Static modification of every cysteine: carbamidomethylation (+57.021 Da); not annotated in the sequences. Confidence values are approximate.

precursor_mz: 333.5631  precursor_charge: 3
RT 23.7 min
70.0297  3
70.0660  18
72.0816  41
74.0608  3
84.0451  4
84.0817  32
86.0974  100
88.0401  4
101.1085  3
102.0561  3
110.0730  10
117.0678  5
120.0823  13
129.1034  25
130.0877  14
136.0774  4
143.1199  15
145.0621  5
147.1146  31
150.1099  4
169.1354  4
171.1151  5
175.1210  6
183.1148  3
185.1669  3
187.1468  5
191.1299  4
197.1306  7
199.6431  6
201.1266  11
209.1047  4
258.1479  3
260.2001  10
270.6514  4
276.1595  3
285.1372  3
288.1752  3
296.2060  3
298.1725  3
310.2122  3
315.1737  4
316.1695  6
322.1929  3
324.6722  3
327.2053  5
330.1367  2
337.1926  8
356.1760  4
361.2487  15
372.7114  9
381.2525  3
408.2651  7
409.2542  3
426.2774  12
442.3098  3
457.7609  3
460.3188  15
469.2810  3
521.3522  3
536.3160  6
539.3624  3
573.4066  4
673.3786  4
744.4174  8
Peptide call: KTPVIVTLK (98%)
Theoretical neutral mass: 997.6536 Da
Precursor error: +13.9 ppm
Intensity explained: 66%
Species: Homo sapiens
Order not shown by the fragments: K1-P3
Peak identities:
70.0297  3 = ?
70.0660  18 = P immonium
72.0816  41 = V immonium
74.0608  3 = y1^2
84.0451  4 = ?
84.0817  32 = K-NH3 immonium
86.0974  100 = L/I immonium
88.0401  4 = ?
101.1085  3 = a1
102.0561  3 = ?
110.0730  10 = ?
117.0678  5 = ?
120.0823  13 = ?
129.1034  25 = y1-H2O
130.0877  14 = y1-NH3
136.0774  4 = ?
143.1199  15 = ?
145.0621  5 = ?
147.1146  31 = y1
150.1099  4 = ?
169.1354  4 = internal-PV-CO
171.1151  5 = ?
175.1210  6 = ?
183.1148  3 = internal-VT-H2O
185.1669  3 = ?
187.1468  5 = ?
191.1299  4 = ?
197.1306  7 = internal-PV
199.6431  6 = ?
201.1266  11 = internal-VT
209.1047  4 = ?
258.1479  3 = ?
260.2001  10 = y2
270.6514  4 = ?
276.1595  3 = ?
285.1372  3 = ?
288.1752  3 = ?
296.2060  3 = ?
298.1725  3 = ?
310.2122  3 = ?
315.1737  4 = ?
316.1695  6 = ?
322.1929  3 = ?
324.6722  3 = ?
327.2053  5 = b3
330.1367  2 = ?
337.1926  8 = ?
356.1760  4 = ?
361.2487  15 = y3
372.7114  9 = ?
381.2525  3 = ?
408.2651  7 = b4-H2O
409.2542  3 = b4-NH3
426.2774  12 = b4
442.3098  3 = y4-H2O
457.7609  3 = ?
460.3188  15 = y4
469.2810  3 = ?
521.3522  3 = b5-H2O
536.3160  6 = ?
539.3624  3 = b5
573.4066  4 = y5
673.3786  4 = ?
744.4174  8 = ?

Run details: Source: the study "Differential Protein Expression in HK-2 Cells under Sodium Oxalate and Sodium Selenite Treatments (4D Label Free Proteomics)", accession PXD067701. The sample was sourced from Homo sapiens. Sample conditions: strain: HK-2; material: cells. The proteins underwent trypsin digestion. Fragmentation by HCD; spectra measured on Q Exactive.